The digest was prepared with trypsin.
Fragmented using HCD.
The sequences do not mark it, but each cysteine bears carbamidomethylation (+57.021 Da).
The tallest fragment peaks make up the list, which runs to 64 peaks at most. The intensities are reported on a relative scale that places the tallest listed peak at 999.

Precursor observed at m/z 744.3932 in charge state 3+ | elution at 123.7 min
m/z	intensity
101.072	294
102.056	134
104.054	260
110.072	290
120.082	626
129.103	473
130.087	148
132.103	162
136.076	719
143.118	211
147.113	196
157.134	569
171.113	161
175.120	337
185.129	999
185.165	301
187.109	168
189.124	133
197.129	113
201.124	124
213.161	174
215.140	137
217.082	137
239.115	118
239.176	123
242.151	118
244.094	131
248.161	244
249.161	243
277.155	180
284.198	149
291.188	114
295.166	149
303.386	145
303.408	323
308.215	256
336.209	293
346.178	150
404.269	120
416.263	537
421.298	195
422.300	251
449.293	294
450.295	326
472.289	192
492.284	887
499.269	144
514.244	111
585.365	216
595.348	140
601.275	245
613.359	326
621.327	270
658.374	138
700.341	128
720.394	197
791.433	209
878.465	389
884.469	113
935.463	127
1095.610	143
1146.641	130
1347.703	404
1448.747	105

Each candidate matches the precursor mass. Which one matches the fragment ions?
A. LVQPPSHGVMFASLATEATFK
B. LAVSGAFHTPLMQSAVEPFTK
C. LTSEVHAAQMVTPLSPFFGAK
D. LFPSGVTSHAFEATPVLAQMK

Answer: B
In terms of matched b and y ions, the counts are 2 for A, 12 for B, 2 for C and 1 for D.

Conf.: 0.99
Fragment assignments: immonium Q at 101.072 | immonium E at 102.056 | immonium M at 104.054 | immonium H at 110.072 | immonium F at 120.082 | y1-H2O+ at 129.103 | y1-NH3+ at 130.087 | y1+ at 147.113 | a2+ at 157.134 | b2+ at 185.129 | y2+ at 248.161 | b3+ at 284.198 | internal PFT at 346.178 | y4+ at 492.284 | y5+ at 621.327 | y6+ at 720.394 | y7+ at 791.433 | y8+ at 878.465 | b9+ at 884.469 | y12+ at 1347.703 | y13+ at 1448.747